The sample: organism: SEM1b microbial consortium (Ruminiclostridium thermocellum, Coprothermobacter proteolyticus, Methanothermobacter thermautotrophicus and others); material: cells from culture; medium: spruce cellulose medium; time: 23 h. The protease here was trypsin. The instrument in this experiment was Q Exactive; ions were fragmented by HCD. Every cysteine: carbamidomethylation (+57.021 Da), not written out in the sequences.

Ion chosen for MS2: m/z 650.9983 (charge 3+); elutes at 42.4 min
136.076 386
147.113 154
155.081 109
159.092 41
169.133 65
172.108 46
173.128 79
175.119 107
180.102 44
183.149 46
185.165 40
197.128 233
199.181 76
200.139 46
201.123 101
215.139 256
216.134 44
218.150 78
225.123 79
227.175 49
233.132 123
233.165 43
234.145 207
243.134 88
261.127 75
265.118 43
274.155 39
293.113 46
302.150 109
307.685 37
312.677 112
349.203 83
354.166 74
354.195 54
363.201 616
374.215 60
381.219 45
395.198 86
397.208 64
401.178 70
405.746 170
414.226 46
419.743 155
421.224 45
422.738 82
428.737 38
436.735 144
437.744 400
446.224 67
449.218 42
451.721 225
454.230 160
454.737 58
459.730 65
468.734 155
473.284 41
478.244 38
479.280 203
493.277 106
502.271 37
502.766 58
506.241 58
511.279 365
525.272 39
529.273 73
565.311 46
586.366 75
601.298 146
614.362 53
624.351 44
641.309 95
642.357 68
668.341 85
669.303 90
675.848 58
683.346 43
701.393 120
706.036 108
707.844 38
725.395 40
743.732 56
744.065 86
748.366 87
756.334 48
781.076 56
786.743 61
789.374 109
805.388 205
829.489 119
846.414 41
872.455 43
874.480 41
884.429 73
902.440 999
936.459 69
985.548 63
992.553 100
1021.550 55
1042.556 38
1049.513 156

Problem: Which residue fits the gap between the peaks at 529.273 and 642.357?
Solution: The two peaks differ by 113.084; this matches leucine or isoleucine (L/I), residue mass 113.084.

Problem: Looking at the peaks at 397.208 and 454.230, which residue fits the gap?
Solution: Gap of 57.022 observed, consistent with residue mass 57.021 for glycine (G).

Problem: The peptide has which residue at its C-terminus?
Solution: The residue is lysine (K).

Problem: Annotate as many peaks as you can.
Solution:
- imm Y, 136.076
- y1, 147.113
- y2-H2O, 216.134
- y2, 234.145
- int. FPG, 302.150
- b5-H2O 2+, 312.677
- b6 2+, 395.198
- y3, 397.208
- b3, 401.178
- int. FPGF, 449.218
- y8 2+, 451.721
- y4, 454.230
- int. PGFFG, 506.241
- b8 2+, 525.272
- b4, 529.273
- y5, 601.298
- a5, 614.362
- b5-H2O, 624.351
- b5, 642.357
- int. PGFFGY, 669.303
- b11 2+, 675.848
- b6-CH4SO, 725.395
- y6, 748.366
- y7, 805.388
- y8-H2O, 884.429
- y8, 902.440
- b8-CH4SO, 985.548
- y9, 1049.513

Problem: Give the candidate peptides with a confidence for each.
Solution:
1) ERDKIM[Oxidation]IFPGFFGYSK, 0.99
Another precursor seems to contribute: ELELLCLDRDTLHYKDLVAQR [z=4] - y1 175.119, b2 243.134, y3 374.215, y4 473.284, y5 586.366, y6 701.393, y7 829.489, y8 992.553